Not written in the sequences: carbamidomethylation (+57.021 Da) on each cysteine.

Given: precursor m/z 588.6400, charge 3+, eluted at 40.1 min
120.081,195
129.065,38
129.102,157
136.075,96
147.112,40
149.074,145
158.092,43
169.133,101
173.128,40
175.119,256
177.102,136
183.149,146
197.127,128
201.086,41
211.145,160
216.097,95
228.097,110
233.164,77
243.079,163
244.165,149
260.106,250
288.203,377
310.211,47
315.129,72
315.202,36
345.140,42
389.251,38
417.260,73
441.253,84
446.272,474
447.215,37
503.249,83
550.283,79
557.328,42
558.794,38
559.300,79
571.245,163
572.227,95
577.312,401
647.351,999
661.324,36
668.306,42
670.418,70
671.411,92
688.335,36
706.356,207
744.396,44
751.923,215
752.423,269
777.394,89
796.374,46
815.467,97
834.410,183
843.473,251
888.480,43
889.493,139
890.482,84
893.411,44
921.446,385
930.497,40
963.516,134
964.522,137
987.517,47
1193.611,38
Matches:
#1 RFITEPVSGAEMGTLR (0.99)
Molecular formula: C76H126N22O24S; Monoisotopic mass: 1762.9036 Da; Share of listed intensity explained: 55%; Bond coverage: 12 of 15; Precursor neutral mass: 1762.898 Da; Stretches of unproven order: R1-I3, T4-E5
Identified fragments: 120.081 is imm. F | 129.065 is internal GA | 158.092 is y1-NH3 | 169.133 is internal PV-CO | 175.119 is y1 | 197.127 is internal PV | 201.086 is internal AE | 216.097 is internal SGA | 288.203 is y2 | 345.140 is internal SGAE | 389.251 is y3 | 417.260 is b3 | 446.272 is y4 | 550.283 is y11-H2O++ | 559.300 is y5-H2O | 577.312 is y5 | 647.351 is b5 | 688.335 is b13++ | 706.356 is y6 | 744.396 is b6 | 777.394 is y7 | 834.410 is y8 | 843.473 is b7 | 921.446 is y9 | 930.497 is b8 | 987.517 is b9

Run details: Sample origin: Homo sapiens. Ions fragmented via HCD.